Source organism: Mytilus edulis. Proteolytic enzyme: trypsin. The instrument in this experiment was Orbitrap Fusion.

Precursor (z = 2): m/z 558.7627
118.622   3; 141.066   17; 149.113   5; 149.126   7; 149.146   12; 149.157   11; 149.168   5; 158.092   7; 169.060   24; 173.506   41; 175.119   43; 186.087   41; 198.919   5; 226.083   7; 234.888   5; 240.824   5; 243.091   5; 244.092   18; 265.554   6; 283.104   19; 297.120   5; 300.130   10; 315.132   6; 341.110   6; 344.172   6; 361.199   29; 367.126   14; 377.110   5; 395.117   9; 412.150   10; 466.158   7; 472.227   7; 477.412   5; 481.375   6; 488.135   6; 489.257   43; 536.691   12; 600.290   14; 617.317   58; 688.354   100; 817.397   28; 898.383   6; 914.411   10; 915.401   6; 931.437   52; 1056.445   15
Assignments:
688.354	y5+
617.317	y4+
931.437	y7+
175.119	y1+
489.257	y3+
186.087	b2+
361.199	y2+
817.397	y6+
169.060	b2-NH3+
283.104	b3-NH3+
244.092	internal NE
600.290	y4-NH3+
300.130	b3+
412.150	b4-NH3+
914.411	y7-NH3+
158.092	a2+
472.227	y3-NH3+
226.083	internal NE-H2O
344.172	y2-NH3+
315.132	internal NEA
297.120	internal NEA-H2O
Plausible peptides:
#1 ANNEAQQWR (0.99)
Modified residues: none
Monoisotopic mass: 1115.5108 Da
Intensity explained: 71%
Bond coverage: 7 of 8
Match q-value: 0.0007
Protein match: MYH6_7 (MEDL_36678, A0A8S3SV11)
Position in protein: 1404-1412
Species: Mytilus edulis
Precursor neutral mass: 1115.511 Da